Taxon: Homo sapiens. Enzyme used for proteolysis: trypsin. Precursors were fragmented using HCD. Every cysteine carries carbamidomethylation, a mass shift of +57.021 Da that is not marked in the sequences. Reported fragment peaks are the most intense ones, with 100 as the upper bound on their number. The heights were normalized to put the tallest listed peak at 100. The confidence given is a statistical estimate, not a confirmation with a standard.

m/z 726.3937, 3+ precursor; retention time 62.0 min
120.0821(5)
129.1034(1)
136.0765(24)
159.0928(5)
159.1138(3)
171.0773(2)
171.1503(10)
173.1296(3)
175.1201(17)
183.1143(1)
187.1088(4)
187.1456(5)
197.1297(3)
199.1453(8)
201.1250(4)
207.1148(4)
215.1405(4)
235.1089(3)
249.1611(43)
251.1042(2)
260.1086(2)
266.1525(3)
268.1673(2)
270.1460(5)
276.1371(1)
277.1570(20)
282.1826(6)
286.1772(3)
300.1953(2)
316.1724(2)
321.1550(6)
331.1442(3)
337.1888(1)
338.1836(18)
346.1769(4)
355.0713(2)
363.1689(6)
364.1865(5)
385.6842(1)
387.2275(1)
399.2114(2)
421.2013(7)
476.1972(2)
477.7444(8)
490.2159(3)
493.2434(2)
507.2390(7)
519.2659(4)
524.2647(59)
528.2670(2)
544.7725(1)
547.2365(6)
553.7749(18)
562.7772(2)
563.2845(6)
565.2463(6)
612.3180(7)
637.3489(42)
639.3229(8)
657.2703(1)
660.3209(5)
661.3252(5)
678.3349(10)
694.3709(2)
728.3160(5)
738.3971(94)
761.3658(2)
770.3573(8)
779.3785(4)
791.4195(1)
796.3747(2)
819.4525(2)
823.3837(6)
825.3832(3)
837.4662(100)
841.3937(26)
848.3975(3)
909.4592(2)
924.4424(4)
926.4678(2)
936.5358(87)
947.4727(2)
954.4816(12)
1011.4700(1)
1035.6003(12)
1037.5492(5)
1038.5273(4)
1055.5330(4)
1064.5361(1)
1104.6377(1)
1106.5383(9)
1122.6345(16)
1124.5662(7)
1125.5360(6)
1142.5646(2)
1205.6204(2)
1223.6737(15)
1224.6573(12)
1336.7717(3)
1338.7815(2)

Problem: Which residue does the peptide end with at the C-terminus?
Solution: Arginine (R)

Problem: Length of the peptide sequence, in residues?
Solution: It has 18 residues.

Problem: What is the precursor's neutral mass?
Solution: The calculation (m/z − 1.00728) × 3 returns 2176.159 Da.

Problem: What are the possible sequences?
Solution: IYSFQMALTSVVVTLWYR [99%]

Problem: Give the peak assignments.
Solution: 120.0821 [imm. F], 136.0765 [imm. Y], 159.0928 [imm. W], 159.1138 [internal SV-CO], 171.1503 [internal VV-CO], 173.1296 [internal VT-CO], 175.1201 [y1], 183.1143 [internal VT-H2O], 187.1088 [internal SV], 187.1456 [internal LT-CO], 197.1297 [internal LT-H2O], 199.1453 [internal VV], 201.1250 [internal VT], 207.1148 [internal SF-CO], 215.1405 [internal LT], 235.1089 [internal SF], 249.1611 [a2], 251.1042 [internal YS], 260.1086 [internal QM], 268.1673 [internal ALT-H2O], 276.1371 [internal FQ], 277.1570 [b2], 282.1826 [internal VVT-H2O], 286.1772 [internal ALT], 300.1953 [internal VVT], 316.1724 [internal MAL], 321.1550 [y2-NH3], 331.1442 [internal QMA], 338.1836 [y2], 346.1769 [b3-H2O], 363.1689 [internal SFQ], 364.1865 [b3], 387.2275 [internal TSVV], 493.2434 [b4-H2O], 507.2390 [y3-NH3], 524.2647 [y3], 637.3489 [y4], 639.3229 [b5], 738.3971 [y5], 770.3573 [b6], 819.4525 [y6-H2O], 823.3837 [b7-H2O], 837.4662 [y6], 841.3937 [b7], 936.5358 [y7], 954.4816 [b8], 1035.6003 [y8], 1055.5330 [b9], 1104.6377 [y9-H2O], 1122.6345 [y9], 1125.5360 [b10-NH3], 1142.5646 [b10], 1223.6737 [y10], 1336.7717 [y11]

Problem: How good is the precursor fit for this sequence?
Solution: The theoretical m/z is 726.3870, which gives an error of +9.3 ppm.